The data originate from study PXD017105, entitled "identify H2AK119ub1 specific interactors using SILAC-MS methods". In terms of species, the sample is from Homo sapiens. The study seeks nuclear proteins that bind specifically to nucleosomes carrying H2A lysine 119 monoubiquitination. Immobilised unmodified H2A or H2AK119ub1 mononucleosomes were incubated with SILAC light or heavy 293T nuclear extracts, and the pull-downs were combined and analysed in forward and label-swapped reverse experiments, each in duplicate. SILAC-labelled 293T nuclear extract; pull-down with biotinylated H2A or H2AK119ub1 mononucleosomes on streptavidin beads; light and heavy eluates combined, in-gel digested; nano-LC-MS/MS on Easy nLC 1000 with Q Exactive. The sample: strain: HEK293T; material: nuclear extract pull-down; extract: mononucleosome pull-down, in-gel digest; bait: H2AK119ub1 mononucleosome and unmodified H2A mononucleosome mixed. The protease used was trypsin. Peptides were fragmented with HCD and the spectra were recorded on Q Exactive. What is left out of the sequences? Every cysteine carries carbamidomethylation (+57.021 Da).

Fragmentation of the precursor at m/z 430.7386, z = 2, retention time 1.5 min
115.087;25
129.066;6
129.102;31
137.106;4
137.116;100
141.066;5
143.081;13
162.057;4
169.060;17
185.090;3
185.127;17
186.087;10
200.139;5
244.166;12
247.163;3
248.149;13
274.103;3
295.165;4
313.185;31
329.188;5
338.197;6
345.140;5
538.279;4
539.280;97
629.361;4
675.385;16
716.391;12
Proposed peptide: GQK[+8.0142]PEQR[+10.0083]
Chance of being right: 99%
Modified residues: a heavy SILAC label on K3 and a heavy SILAC label on R7; Theoretical neutral mass: 859.4631 Da; Precursor mass error: -0.5 ppm; Backbone bonds with an ion: 4 of 6; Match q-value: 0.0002; Source protein: Histone H1.10 (H1-10, Q92522); Location: 164-170; Measured neutral mass: 859.463 Da
Fragment ions: 185.127 -> y1, 313.185 -> y2, 539.280 -> y4, 675.385 -> y5, 338.197 -> y5++, 186.087 -> b2, 329.188 -> y5-H2O++, 169.060 -> b2-NH3